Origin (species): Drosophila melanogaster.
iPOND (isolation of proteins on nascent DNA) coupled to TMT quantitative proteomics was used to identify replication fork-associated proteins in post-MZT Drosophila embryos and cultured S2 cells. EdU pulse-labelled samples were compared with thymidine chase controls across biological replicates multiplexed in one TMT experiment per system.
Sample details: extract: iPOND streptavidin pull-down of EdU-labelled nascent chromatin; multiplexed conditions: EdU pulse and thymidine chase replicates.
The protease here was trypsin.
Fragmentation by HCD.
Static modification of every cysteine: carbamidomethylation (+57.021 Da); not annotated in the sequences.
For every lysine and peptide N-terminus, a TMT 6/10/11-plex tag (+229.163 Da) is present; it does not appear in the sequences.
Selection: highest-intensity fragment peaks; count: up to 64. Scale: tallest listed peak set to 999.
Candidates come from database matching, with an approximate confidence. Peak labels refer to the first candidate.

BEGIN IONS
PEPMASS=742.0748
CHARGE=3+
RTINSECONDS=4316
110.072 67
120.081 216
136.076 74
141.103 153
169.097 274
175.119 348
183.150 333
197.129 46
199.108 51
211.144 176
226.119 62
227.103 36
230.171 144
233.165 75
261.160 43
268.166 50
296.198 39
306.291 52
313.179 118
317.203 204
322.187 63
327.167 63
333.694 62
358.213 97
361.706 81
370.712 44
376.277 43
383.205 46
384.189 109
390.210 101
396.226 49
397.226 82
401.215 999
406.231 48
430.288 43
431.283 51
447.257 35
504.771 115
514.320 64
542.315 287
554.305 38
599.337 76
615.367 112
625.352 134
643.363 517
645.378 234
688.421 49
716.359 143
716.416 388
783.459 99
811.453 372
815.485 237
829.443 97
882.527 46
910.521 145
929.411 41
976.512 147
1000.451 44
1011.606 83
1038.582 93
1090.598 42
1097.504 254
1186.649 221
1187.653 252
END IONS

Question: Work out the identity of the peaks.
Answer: [(175.119, "y1"), (401.215, "y3"), (716.359, "y6"), (829.443, "y7"), (976.512, "y8"), (1186.649, "y10"), (317.203, "b1"), (542.315, "b3"), (643.363, "b4"), (811.453, "b6"), (910.521, "b7"), (1038.582, "b8"), (383.205, "y3-18"), (384.189, "y3-17"), (625.352, "b4-18"), (514.320, "a3"), (615.367, "a4"), (783.459, "a6"), (882.527, "a7"), (141.103, "int. PA-28"), (169.097, "int. PA"), (183.150, "int. PI-28"), (199.108, "int. TP"), (211.144, "int. PI"), (226.119, "int. PQ"), (227.103, "int. PE"), (233.165, "int. IF-28"), (261.160, "int. IF"), (268.166, "int. PAV"), (327.167, "int. PQT"), (358.213, "int. PIF"), (396.226, "int. PAVQ"), (120.081, "F immonium"), (230.171, "whole tag"), (1187.653, "y10 iso1")]

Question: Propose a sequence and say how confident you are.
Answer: {"SPQTPAVQPIFITVDPER": "near certain, 99%"}

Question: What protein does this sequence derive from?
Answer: AT19154p (Scox, Q9VMX4), residues 134 to 151.